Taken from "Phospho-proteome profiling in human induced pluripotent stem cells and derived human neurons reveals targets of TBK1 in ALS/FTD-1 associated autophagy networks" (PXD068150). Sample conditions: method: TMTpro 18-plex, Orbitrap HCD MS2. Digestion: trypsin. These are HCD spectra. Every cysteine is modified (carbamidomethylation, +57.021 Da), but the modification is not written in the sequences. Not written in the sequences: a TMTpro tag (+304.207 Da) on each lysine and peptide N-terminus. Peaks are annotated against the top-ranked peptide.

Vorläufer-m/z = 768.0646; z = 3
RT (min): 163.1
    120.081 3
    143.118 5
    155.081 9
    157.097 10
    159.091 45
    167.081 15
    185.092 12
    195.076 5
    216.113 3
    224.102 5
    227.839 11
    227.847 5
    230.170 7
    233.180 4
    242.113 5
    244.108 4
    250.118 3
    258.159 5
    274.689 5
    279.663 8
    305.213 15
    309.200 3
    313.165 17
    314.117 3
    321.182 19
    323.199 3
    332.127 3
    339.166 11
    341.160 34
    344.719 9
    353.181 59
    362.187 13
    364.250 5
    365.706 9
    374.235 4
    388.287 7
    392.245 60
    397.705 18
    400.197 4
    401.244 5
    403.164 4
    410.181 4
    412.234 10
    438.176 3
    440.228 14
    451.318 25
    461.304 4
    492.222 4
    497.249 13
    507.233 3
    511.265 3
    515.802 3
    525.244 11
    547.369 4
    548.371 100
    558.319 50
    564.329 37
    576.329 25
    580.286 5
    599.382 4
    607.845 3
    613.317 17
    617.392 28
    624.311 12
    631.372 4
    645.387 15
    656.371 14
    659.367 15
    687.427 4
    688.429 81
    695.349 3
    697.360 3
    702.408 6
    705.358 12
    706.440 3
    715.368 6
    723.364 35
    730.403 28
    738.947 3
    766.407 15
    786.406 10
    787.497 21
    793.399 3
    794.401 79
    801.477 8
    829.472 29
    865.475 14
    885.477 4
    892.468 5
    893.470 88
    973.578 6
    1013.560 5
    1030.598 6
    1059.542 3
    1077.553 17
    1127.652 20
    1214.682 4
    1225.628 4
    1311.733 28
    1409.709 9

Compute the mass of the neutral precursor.
2301.172 Da, i.e. (m/z − 1.00728) × 3.

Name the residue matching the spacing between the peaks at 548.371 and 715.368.
Between the peaks lies a gap of 166.997, matching serine (S) with phosphorylation, for which the residue mass is 166.998.

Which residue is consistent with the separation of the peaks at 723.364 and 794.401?
The match is alanine (A): gap 71.037, residue mass 71.037.

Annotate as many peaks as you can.
451.32 [y1 +K], 548.37 [y2 +P], 274.69 [y2++], 715.37 [y3 +S[+79.9663]], 786.41 [y4 +A], 885.48 [y5 +V], 1225.63 [y8 +PGW], 613.32 [y8++], 1409.71 [y10 +PS], 705.36 [y10++], 392.25 [b1 +S], 576.33 [b3 +PS], 723.36 [b4 +M[+15.9949]], 794.40 [b5 +A], 893.47 [b6 +V], 1077.55 [b8 +PS], 617.39 [y3-H3PO4], 697.36 [y3-H2O], 309.20 [y3-H3PO4++], 688.43 [y4-H3PO4], 344.72 [y4-H3PO4++], 787.50 [y5-H3PO4], 973.58 [y6-H3PO4], 1030.60 [y7-H3PO4], 515.80 [y7-H3PO4++], 1127.65 [y8-H3PO4], 564.33 [y8-H3PO4++], 1214.68 [y9-H3PO4], 607.85 [y9-H3PO4++], 1311.73 [y10-H3PO4], 656.37 [y10-H3PO4++], 558.32 [b3-H2O], 659.37 [b4-CH4SO], 730.40 [b5-CH4SO], 829.47 [b6-CH4SO], 1013.56 [b8-CH4SO], 1059.54 [b8-H2O], 364.25 [a1], 461.30 [a2], 766.41 [a5], 865.48 [a6], 155.08 [int(PG)], 157.10 [int(PS-CO)], 167.08 [int(PS-H2O)], 185.09 [int(PS)], 216.11 [int(GW-CO)], 224.10 [int(SPG-H2O)], 242.11 [int(SPG)], 244.11 [int(GW)], 314.12 [int(PSM[+15.9949]-H2O)], 332.13 [int(PSM[+15.9949])], 339.17 [int(PSPG)], 341.16 [int(PGW)], 403.16 [int(PSM[+15.9949]A)], 440.23 [int(PGWV)], 511.27 [int(PGWVA)], 525.24 [int(PSPGW)], 624.31 [int(PSPGWV)], 159.09 [W immonium], 305.21 [cleaved tag]

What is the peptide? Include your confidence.
SPSM[+15.9949]AVPSPGWVAS[+79.9663]PK, confident

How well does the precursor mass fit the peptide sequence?
Referenced to the computed m/z of 768.0648, the error is -0.3 ppm.